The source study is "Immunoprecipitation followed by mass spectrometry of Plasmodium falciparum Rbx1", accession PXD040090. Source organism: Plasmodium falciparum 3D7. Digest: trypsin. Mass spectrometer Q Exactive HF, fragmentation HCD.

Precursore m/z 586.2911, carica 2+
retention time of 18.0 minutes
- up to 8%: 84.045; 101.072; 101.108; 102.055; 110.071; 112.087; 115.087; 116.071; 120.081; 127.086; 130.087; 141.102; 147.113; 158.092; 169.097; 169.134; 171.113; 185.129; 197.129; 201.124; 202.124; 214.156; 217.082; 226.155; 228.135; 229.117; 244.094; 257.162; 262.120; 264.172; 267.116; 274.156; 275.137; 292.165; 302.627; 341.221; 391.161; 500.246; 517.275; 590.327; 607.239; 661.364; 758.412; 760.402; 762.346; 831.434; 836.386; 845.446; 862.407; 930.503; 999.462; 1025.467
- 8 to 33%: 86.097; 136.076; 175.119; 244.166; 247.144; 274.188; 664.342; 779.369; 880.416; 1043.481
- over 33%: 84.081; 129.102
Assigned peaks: y1 175.12 | y2 274.19 | y4 517.28 | y5 664.34 | y6 779.37 | y7 880.42 | y8 1043.48 | b2 292.17 | y1-NH3 158.09 | y2-NH3 257.16 | y4-NH3 500.25 | y6-NH3 762.35 | y7-H2O 862.41 | y8-H2O 1025.47 | b2-H2O 274.16 | b2-NH3 275.14 | a1 101.11 | a2 264.17 | internal FNE 391.16 | Imm-E-H2O 84.05 | Imm-K-NH3 84.08 | Imm-E 102.06 | Imm-R-NH3 112.09 | Imm-F 120.08 | Imm-Y 136.08
Peptide call: KYTDFNEVR
Match confidence: almost certain
PTMs: none
Molecular formula: C52H78N14O17
Share of listed intensity explained: 60%
Backbone bonds with an ion: 7 of 8
Protein: Dynamin-like protein (PF3D7_1145400, Q8IHR4)
Taxon: Plasmodium falciparum
Neutral mass: 1170.568 Da